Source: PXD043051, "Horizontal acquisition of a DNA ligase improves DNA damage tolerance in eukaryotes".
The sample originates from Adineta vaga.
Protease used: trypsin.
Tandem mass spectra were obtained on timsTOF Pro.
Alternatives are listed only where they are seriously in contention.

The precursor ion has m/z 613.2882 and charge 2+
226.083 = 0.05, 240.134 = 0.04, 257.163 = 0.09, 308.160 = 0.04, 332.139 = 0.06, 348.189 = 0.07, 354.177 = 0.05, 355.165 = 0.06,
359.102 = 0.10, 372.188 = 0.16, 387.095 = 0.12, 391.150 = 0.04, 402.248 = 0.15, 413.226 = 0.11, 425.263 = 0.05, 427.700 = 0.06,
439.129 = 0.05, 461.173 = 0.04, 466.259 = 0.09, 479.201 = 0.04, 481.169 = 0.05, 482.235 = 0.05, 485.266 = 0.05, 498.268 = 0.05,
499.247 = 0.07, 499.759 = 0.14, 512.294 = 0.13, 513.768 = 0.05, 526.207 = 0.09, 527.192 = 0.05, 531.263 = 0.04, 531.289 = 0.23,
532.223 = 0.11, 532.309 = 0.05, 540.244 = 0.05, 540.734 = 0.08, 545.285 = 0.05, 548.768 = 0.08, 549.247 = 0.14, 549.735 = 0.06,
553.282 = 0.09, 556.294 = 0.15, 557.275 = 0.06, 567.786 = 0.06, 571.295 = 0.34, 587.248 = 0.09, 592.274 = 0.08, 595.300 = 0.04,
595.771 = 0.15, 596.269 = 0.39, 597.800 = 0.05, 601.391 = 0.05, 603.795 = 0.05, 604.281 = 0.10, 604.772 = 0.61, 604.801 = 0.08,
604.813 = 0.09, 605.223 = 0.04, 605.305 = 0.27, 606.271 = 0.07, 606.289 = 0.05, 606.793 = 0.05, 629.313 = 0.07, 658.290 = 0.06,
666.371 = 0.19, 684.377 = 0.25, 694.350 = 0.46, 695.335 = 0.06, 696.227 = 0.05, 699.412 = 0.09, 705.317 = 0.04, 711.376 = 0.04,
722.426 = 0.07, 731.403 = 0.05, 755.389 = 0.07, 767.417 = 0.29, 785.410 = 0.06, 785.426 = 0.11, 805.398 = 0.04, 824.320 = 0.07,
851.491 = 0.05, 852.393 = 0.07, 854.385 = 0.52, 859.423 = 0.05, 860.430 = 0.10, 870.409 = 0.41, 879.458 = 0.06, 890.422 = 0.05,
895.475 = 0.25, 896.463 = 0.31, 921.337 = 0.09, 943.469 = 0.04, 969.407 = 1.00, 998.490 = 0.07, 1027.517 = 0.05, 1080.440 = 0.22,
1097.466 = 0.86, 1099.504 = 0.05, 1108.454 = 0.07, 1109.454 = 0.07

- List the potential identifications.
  {"KQDC[Carbamidomethyl]YENIR": "99%"}

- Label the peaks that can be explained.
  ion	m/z
b2-NH3	240.134
b2	257.163
b3-H2O	354.177
b3-NH3	355.165
b3	372.188
y3	402.248
y6²⁺	427.700
internal-DC[Carbamidomethyl]Y	439.129
b7-NH3²⁺	461.173
y4	531.289
b4	532.223
y8-NH3²⁺	540.734
y8²⁺	549.247
prec-H2O²⁺	604.281
prec-NH3²⁺	604.772
y5	694.350
b6	824.320
y6	854.385
b7-NH3	921.337
y7	969.407
y8-NH3	1080.440
y8	1097.466